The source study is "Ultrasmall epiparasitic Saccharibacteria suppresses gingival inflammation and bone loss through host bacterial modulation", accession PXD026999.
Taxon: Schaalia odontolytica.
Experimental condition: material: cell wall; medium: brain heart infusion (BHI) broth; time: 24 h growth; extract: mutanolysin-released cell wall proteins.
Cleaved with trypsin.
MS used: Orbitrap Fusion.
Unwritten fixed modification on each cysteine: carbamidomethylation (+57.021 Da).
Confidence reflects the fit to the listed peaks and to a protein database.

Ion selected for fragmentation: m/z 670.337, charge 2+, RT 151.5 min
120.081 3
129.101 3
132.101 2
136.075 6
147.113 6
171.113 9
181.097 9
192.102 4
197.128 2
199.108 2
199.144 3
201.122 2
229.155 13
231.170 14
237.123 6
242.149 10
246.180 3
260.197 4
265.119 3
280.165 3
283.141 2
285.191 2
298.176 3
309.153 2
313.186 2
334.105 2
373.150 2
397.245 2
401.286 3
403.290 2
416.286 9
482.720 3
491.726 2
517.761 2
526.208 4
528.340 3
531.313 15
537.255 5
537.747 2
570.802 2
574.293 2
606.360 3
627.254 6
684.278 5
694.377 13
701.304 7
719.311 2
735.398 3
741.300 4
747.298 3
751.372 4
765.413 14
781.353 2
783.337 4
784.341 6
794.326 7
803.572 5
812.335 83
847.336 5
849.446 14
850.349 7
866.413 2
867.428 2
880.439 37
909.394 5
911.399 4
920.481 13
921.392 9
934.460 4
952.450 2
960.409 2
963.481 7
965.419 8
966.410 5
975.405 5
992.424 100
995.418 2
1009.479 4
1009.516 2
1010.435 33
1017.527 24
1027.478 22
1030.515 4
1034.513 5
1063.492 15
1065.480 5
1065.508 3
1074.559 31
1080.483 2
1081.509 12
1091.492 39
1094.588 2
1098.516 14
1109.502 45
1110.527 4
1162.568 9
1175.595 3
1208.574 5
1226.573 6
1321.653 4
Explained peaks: 132.101 y1+ +L | 231.170 y2+ +V | 528.340 y5+ +PTV | 526.208 b5+ | 627.254 b6+ +T | 684.278 b7+ +G | 812.335 b8+ +Q | 909.394 b9+ +P | 1010.435 b10+ +T | 1109.502 b11+ +V | 1208.574 b12+ +V | 794.326 b8-H2O+ | 992.424 b10-H2O+ | 1091.492 b11-H2O+ | 784.341 a8+ | 1081.509 a11+ | 171.113 int PT-CO | 181.097 int PT-H2O | 199.108 int PT | 199.144 int VV | 201.122 int TV | 280.165 int PTV-H2O | 283.141 int GQP | 298.176 int PTV | 397.245 int PTVV
Match: AAMDHTGQPTVVL
Estimated confidence: 0.99
Other candidates: none
Modifications: none | Chemical formula: C57H94N16O19S | Intensity explained: 46% | Cleavages seen: 8 of 12 | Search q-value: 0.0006 | Measured neutral mass: 1338.659 Da | Order not fixed by the main ion series: A1-H5